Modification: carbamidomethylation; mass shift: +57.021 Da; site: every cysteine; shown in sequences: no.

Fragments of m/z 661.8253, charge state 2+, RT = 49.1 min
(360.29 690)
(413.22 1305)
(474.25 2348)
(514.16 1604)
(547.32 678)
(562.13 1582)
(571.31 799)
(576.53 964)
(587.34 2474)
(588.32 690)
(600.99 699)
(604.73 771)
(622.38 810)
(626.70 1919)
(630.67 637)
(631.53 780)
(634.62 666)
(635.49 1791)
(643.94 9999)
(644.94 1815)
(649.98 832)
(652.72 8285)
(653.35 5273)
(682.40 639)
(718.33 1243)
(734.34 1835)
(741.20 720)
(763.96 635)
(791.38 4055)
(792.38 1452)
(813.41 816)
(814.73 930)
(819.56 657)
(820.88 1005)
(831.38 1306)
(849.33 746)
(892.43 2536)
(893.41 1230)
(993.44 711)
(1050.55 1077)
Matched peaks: 360.29 y3, 413.22 b6-H2O, 474.25 y4, 514.16 b7-H2O, 571.31 b8-H2O, 576.53 y11++, 587.34 y5, 588.32 y5 iso1, 604.73 y12++, 652.72 parent-H2O++, 718.33 b9-H2O, 734.34 y6, 791.38 y7, 792.38 y7 iso1, 831.38 b10-H2O, 849.33 b10, 892.43 y8, 893.41 y8 iso1, 993.44 y9, 1050.55 y10
Shortlist:
#1 GGGTGTTGFLNNAR - 0.99
Modified residues: none | Matched intensity: 52% | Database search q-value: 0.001 | Neutral mass: 1321.636 Da

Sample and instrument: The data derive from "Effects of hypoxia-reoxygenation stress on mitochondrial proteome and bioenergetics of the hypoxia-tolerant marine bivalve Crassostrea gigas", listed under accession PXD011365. The sample is from Magallana gigas. The sample: material: gill mitochondria; extract: phosphoprotein-enriched mitochondrial proteins. Digestion protease: trypsin. Peptide fragmentation: CID. Low-resolution MS/MS; allow 0.5 m/z on fragment masses.